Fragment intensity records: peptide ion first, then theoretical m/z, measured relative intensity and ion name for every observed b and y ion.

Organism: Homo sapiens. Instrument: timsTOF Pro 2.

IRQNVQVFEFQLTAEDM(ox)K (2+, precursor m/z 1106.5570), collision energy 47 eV
409.175 76 y3
512.294 100 b4
538.218 71 y4
710.303 68 y6
739.421 54 b6
823.387 77 y7
838.489 55 b7
1098.514 81 y9
1389.727 55 b11

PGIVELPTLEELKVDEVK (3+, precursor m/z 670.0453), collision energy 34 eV
246.181 42 y2
268.166 28 b3
367.234 32 b4
375.224 30 y3
496.277 29 b5
589.319 26 y5
601.337 54 y10++
609.361 25 b6
651.861 30 y11++
700.388 100 y12++
706.413 46 b7
717.414 45 y6
756.930 81 y13++
807.461 40 b8
821.451 86 y14++
830.498 46 y7
870.985 48 y15++
920.545 31 b9
927.527 62 y16++
956.038 76 y17++
959.541 34 y8
1049.588 11 b10
1088.583 19 y9
1178.630 39 b11
1201.667 23 y10
1291.714 39 b12
1302.715 18 y11
1399.768 16 y12

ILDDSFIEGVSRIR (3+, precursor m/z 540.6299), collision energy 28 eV
408.738 82 y7++
465.280 75 y8++
582.330 46 y10++
691.330 100 b6
804.414 63 b7
816.469 66 y7
929.553 47 y8

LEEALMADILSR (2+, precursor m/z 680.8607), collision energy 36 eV
243.134 50 b2
372.177 40 b3
375.235 53 y3
443.214 36 b4
488.319 95 y4
556.298 60 b5
603.346 98 y5
674.383 100 y6
687.338 49 b6
805.424 74 y7
873.402 36 b8
918.508 31 y8
989.545 72 y9
1118.587 49 y10
1247.630 57 y11

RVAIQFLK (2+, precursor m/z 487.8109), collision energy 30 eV
327.214 57 b3
407.265 14 y3
440.298 69 b4
535.324 44 y4
568.357 100 b5
715.425 80 b6
818.513 51 y7
828.509 60 b7

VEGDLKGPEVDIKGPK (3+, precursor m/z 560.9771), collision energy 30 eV
378.734 40 y7++
401.167 23 b4
429.282 32 y4
514.251 35 b5
542.366 24 y5
584.340 45 y11++
640.882 54 y12++
657.393 46 y6
690.872 37 b13++
699.367 28 b7
726.906 100 y14++
756.461 24 y7
791.428 58 y15++
885.504 24 y8
925.463 38 b9
982.557 19 y9
1039.578 51 y10

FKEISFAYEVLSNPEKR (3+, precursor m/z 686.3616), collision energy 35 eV
265.158 88 y4++
276.171 24 b2
303.214 100 y2
365.696 61 y6++
405.213 48 b3
422.238 65 y7++
432.257 44 y3
471.772 93 y8++
518.297 41 b4
529.309 35 y4
536.293 12 y9++
605.329 33 b5
617.825 46 y10++
643.352 43 y5
726.878 62 y12++
730.384 17 y6
770.394 93 y13++
823.435 40 b7
826.936 38 y14++
843.468 46 y7
891.457 38 y15++
942.537 38 y8
955.505 57 y16++
1071.579 5 y9
1115.541 34 b9
1214.609 38 b10
1234.643 13 y10
1452.748 57 y12

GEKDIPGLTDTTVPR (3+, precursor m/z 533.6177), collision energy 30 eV
272.172 61 y2
320.669 63 b6++
371.240 62 y3
395.209 71 y7++
430.193 84 b4
451.751 15 y8++
456.245 52 b9++
472.288 95 y4
528.788 82 y10++
543.277 88 b5
573.336 54 y5
640.330 18 b6
688.362 90 y6
697.352 100 b7
771.412 29 y14++
789.410 69 y7
810.436 42 b8
902.494 43 y8
911.483 35 b9
959.516 34 y9
1127.558 16 b11

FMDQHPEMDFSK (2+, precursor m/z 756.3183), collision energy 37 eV
279.116 29 b2
381.213 37 y3
394.143 13 b3
496.240 20 y4
522.202 29 b4
627.281 24 y5
659.261 26 b5
756.313 66 b6
756.323 100 y6
853.376 55 y7
990.435 26 y8
1131.423 14 b9
1233.521 21 y10
1278.492 17 b10
1365.524 14 b11

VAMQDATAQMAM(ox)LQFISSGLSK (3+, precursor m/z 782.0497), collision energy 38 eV
404.250 88 y4
483.766 86 y9++
491.282 14 y5
545.239 89 b5
578.314 58 y6
613.826 53 y11++
616.276 26 b6
691.398 72 y7
714.865 58 y13++
717.324 36 b7
778.894 70 y14++
788.361 60 b8
838.467 66 y8
916.419 33 b9
957.969 56 y18++
966.525 40 y9
1021.998 49 y19++
1047.460 28 b10
1079.609 42 y10
1087.518 100 y20++
1118.497 21 b11
1226.645 39 y11
1265.532 12 b12
1297.682 31 y12
1378.616 30 b13
1556.781 55 y14

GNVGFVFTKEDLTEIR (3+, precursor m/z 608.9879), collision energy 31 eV
271.140 40 b3
288.203 11 y2
475.230 36 b5
518.293 83 y4
552.798 64 y9++
626.333 30 y10++
631.377 40 y5
675.867 57 y11++
746.404 15 y6
749.401 63 y12++
777.912 100 y13++
827.446 42 y14++
875.447 70 y7
950.509 24 b9
1003.542 42 y8
1104.589 35 y9
1251.658 35 y10

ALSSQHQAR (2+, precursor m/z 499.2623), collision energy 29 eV
246.156 100 y2
511.274 58 y4
639.332 55 y5
813.396 83 y7
926.480 63 y8